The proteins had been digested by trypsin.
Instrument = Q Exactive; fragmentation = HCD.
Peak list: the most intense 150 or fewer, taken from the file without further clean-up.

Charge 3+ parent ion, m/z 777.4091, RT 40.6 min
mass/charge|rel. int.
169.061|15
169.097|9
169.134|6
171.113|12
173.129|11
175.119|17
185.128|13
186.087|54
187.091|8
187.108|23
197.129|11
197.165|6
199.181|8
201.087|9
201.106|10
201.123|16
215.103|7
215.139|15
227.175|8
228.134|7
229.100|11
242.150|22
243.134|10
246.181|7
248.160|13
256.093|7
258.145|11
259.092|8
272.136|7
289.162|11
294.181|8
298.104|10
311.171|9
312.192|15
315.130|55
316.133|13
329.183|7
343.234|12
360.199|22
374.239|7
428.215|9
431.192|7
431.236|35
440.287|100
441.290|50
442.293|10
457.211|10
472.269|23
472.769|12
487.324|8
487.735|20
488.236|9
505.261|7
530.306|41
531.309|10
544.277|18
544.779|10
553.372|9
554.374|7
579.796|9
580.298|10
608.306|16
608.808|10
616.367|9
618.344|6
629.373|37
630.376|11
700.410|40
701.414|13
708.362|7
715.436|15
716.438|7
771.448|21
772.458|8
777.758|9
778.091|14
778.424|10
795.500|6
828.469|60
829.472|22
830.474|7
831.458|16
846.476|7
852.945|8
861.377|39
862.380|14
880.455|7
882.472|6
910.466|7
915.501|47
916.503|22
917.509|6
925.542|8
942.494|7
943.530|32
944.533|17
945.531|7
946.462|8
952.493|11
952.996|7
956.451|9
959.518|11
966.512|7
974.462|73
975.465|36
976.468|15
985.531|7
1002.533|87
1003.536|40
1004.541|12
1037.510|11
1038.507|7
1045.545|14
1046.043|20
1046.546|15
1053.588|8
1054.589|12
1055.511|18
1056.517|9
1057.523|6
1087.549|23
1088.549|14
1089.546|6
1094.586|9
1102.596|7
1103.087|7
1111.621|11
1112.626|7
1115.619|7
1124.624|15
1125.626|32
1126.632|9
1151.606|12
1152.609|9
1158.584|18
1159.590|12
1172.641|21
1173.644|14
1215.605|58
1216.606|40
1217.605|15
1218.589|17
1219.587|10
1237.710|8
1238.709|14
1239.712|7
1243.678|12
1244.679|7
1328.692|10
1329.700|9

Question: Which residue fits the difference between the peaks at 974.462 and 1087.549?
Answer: The distance between the peaks is 113.087, which fits the residue mass of leucine or isoleucine (L/I), 113.084.

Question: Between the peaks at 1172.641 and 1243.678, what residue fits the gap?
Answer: The spacing comes out at 71.037. That corresponds to alanine (A), residue mass 71.037.

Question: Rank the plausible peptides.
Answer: {"RLM[+15.9949]EEEGILAGISSGAAVVAANR": "confident, 99%"}

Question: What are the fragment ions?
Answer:
- 171.113: internal GI
- 173.129: internal IS-CO
- 175.119: y1
- 185.128: internal LA
- 199.181: internal IL-CO
- 201.123: internal IS
- 227.175: internal IL
- 242.150: internal LAG
- 258.145: internal GIS
- 259.092: internal EE
- 272.136: y2-NH3
- 289.162: y2
- 329.183: internal AGIS
- 360.199: y3
- 431.192: b7^2+
- 431.236: y4
- 487.735: b8^2+
- 488.236: b8^2+ isotope
- 530.306: y5
- 531.309: y5 isotope
- 544.277: b9^2+
- 544.779: b9^2+ isotope
- 579.796: b10^2+
- 580.298: b10^2+ isotope
- 608.306: b11^2+
- 608.808: b11^2+ isotope
- 629.373: y6
- 630.376: y6 isotope
- 700.410: y7
- 701.414: y7 isotope
- 708.362: b13^2+
- 771.448: y8
- 772.458: y8 isotope
- 828.469: y9
- 829.472: y9 isotope
- 830.474: y9 2nd isotope
- 861.377: b7
- 862.380: b7 isotope
- 910.466: b8-CH4SO
- 915.501: y10
- 916.503: y10 isotope
- 917.509: y10 2nd isotope
- 946.462: a8
- 956.451: b8-H2O
- 974.462: b8
- 975.465: b8 isotope
- 976.468: b8 2nd isotope
- 1002.533: y11
- 1003.536: y11 isotope
- 1004.541: y11 2nd isotope
- 1087.549: b9
- 1088.549: b9 isotope
- 1089.546: b9 2nd isotope
- 1094.586: b10-CH4SO
- 1115.619: y12
- 1151.606: b11-CH4SO
- 1152.609: b11-CH4SO isotope
- 1158.584: b10
- 1159.590: b10 isotope
- 1172.641: y13
- 1173.644: y13 isotope
- 1215.605: b11
- 1216.606: b11 isotope
- 1217.605: b11 2nd isotope
- 1243.678: y14
- 1244.679: y14 isotope
- 1328.692: b12
- 1329.700: b12 isotope
Probable co-eluting peptide: NAEIAEELELPPVK (2+), giving b2 186.087, y2 246.181, b3 315.130, y3 343.234, b4 428.215, y4 440.287, y5 553.372, y7 795.500, y9 1053.588, y10 1124.624, y11 1237.710